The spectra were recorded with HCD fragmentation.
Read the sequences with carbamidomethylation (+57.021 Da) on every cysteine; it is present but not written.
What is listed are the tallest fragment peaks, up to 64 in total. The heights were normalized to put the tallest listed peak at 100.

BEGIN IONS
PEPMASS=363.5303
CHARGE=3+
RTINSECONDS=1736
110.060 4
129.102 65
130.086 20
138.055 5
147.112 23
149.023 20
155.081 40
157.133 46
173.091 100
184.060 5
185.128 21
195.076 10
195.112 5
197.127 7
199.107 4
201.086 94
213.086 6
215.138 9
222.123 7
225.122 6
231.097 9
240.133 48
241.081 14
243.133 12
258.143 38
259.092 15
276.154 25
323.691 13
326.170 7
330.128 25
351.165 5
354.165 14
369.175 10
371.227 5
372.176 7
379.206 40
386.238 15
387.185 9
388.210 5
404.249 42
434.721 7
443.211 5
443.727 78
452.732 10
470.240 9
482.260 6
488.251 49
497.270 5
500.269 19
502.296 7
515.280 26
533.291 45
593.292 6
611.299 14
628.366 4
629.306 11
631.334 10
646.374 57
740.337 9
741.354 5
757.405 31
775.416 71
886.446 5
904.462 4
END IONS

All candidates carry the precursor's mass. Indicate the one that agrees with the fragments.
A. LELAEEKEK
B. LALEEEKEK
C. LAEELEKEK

C, LAEELEKEK. In terms of matched b and y ions, the counts are 6 for A, 8 for B and 13 for C.

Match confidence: very high
Matched peaks: 129.102 [y1-18] | 130.086 [y1-17] | 147.112 [y1] | 157.133 [a2] | 173.091 [AE-28 internal] | 185.128 [b2] | 201.086 [AE internal] | 215.138 [EL-28 internal] | 225.122 [EL-18 internal] | 231.097 [EE-28 internal] | 241.081 [EE-18 internal] | 243.133 [EL internal] | 258.143 [y2-18] | 259.092 [EE internal] | 276.154 [y2] | 323.691 [y5^2] | 330.128 [AEE internal] | 354.165 [EEL-18 internal] | 369.175 [EKE-18 internal] | 371.227 [LEK internal] | 372.176 [EEL internal] | 379.206 [y6-18^2] | 386.238 [y3-18] | 387.185 [EKE internal] | 388.210 [y6^2] | 404.249 [y3] | 443.211 [b4] | 443.727 [y7-18^2] | 452.732 [y7^2] | 488.251 [y8^2] | 500.269 [ELEK internal] | 515.280 [y4-18] | 533.291 [y4] | 628.366 [y5-18] | 646.374 [y5] | 757.405 [y6-18] | 775.416 [y6] | 886.446 [y7-18] | 904.462 [y7]